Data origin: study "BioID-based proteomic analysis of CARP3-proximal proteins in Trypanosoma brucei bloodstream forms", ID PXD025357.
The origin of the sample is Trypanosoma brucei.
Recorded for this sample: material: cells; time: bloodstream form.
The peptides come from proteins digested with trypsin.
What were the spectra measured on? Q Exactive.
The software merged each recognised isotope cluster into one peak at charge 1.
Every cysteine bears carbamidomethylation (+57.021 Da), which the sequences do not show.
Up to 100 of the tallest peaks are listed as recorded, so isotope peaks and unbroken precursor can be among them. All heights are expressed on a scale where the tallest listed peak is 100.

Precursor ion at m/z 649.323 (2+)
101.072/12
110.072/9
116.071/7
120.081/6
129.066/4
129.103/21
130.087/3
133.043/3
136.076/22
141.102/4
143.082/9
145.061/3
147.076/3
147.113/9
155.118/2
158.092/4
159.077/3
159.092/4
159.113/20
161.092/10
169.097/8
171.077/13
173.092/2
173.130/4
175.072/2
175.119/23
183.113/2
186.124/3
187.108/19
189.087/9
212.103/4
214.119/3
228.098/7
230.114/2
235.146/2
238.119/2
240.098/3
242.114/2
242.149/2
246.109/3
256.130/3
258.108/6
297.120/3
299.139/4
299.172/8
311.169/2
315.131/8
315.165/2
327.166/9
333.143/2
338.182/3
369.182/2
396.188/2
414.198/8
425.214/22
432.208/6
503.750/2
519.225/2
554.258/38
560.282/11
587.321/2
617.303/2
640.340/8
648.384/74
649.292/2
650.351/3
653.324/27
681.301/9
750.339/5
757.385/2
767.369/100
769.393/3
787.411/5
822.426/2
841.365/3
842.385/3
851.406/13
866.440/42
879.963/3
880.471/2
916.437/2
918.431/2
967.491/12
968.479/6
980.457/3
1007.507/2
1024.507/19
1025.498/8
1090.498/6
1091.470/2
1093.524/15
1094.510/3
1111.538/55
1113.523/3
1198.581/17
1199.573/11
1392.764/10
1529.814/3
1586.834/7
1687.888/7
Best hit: VSSGTVNVESYR
Estimated probability: 0.99
Alternative assignments: none
Mods: none | Monoisotopic mass: 1296.6310 Da | Cleavages seen: 11 of 11 | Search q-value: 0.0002 | Stretches of unproven order: none
Identified fragments:
136.076,immonium Y
145.061,internal SG
147.076,internal SS-CO
158.092,y1-NH3
159.077,internal GT
159.113,a2
169.097,b2-H2O
175.072,internal SS
175.119,y1
186.124,internal VN-CO
187.108,b2
214.119,internal VN
228.098,internal SGT-H2O
246.109,internal SGT
256.130,b3-H2O
315.165,internal TVN
333.143,internal SSGT
338.182,y2
414.198,b5-H2O
425.214,y3
432.208,b5
503.750,y9-H2O++
554.258,y4
653.324,y5
750.339,y6-NH3
767.369,y6
866.440,y7
967.491,y8
1024.507,y9
1093.524,y10-H2O
1094.510,y10-NH3
1111.538,y10
1198.581,y11